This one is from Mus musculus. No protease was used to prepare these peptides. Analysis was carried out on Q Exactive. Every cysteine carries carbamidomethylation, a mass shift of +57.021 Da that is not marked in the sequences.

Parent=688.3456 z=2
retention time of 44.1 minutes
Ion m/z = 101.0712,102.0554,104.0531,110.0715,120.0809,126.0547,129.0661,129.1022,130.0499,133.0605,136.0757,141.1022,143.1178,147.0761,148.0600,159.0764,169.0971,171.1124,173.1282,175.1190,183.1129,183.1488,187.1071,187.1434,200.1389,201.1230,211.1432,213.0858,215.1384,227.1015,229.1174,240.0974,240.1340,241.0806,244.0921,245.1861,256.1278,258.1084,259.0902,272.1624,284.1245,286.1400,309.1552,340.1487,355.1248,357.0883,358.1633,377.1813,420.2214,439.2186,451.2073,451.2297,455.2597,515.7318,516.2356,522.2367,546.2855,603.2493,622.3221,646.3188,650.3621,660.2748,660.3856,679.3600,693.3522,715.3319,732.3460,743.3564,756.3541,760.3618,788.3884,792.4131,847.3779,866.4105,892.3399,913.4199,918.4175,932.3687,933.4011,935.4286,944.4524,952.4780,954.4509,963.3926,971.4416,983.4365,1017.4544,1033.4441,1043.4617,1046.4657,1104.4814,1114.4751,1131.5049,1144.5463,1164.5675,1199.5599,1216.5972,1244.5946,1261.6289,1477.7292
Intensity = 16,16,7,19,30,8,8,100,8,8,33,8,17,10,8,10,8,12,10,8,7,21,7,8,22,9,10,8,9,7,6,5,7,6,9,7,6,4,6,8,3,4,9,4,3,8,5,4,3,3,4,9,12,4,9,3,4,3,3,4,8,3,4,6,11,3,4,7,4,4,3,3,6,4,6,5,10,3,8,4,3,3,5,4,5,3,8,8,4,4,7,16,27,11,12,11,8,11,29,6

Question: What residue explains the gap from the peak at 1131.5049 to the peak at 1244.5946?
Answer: Peak-to-peak difference 113.0897; matches leucine or isoleucine (L/I), residue mass 113.0841.

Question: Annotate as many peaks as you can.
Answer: 245.1861 -> y2+, 200.1389 -> b2+, 420.2214 -> b4+, 646.3188 -> b6+, 760.3618 -> b7+, 1017.4544 -> b9+, 1131.5049 -> b10+, 1244.5946 -> b11+, 183.1129 -> b2-NH3+, 1114.4751 -> b10-NH3+, 1216.5972 -> a11+, 101.0712 -> imm Q, 102.0554 -> imm E, 136.0757 -> imm Y

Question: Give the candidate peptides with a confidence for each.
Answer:
  AKYGPENEQNLL (confidence 99%)